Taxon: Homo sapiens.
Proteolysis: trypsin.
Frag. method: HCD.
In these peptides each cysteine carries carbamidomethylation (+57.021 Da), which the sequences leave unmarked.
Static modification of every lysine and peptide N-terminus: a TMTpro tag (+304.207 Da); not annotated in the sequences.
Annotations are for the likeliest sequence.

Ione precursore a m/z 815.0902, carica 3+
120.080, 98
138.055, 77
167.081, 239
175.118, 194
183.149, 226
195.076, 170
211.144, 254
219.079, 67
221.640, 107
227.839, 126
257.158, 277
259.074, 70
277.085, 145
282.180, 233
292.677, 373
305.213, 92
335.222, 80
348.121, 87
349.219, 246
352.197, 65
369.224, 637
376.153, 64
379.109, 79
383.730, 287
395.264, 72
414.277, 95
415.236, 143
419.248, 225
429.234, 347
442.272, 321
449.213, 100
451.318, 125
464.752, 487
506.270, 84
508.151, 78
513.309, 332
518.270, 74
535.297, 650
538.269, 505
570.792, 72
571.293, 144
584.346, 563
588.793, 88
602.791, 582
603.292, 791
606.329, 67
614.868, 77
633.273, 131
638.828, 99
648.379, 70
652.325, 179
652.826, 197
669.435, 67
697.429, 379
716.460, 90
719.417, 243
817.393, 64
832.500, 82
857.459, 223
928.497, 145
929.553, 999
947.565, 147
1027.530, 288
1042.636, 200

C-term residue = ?
R, that is, arginine.

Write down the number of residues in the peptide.
The peptide is 19 residues long.

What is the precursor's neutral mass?
The m/z less the proton mass (1.00728), all multiplied by 3, is 2442.249 Da.

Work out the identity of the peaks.
- 929.553: y_9-H3PO4
- 603.292: b_8 2+ iso1
- 535.297: y_5-H3PO4
- 369.224: y_3
- 602.791: b_8 2+
- 584.346: b_3
- 538.269: b_7 2+
- 464.752: b_6 2+
- 697.429: b_4
- 292.677: b_3 2+
- 429.234: b_5 2+
- 513.309: b_2
- 442.272: b_1
- 1027.530: y_9
- 257.158: b_2 2+
- 211.144: int LP
- 349.219: b_4 2+
- 719.417: y_7-H3PO4
- 282.180: int PLA
- 183.149: int LP-CO
- 857.459: b_5
- 1042.636: y_10-H3PO4
- 652.826: b_9 2+ iso1
- 175.118: y_1
- 652.325: b_9 2+
- 277.085: int M(ox)E
- 928.497: b_6
- 633.273: y_5
- 221.640: b_1 2+
- 414.277: a_1
- 305.213: tag ion
- 348.121: int AM(ox)E
- 832.500: y_8-H3PO4
- 379.109: int CAM(ox)
- 508.151: int CAM(ox)E
- 395.264: int LPLA
- 648.379: y_6-H3PO4
- 259.074: int M(ox)E-H2O
- 669.435: a_4
- 219.079: int AM(ox)
- 352.197: y_3-NH3
- 376.153: int M(ox)EV
- 817.393: y_7

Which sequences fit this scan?
HAALCAM(ox)EVLPLALPS(ph)PPR, probability 0.99

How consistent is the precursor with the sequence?
The calculated m/z comes out at 815.0902, for an error of -0.1 ppm.

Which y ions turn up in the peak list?
y1, y3, y5, y7 and y9.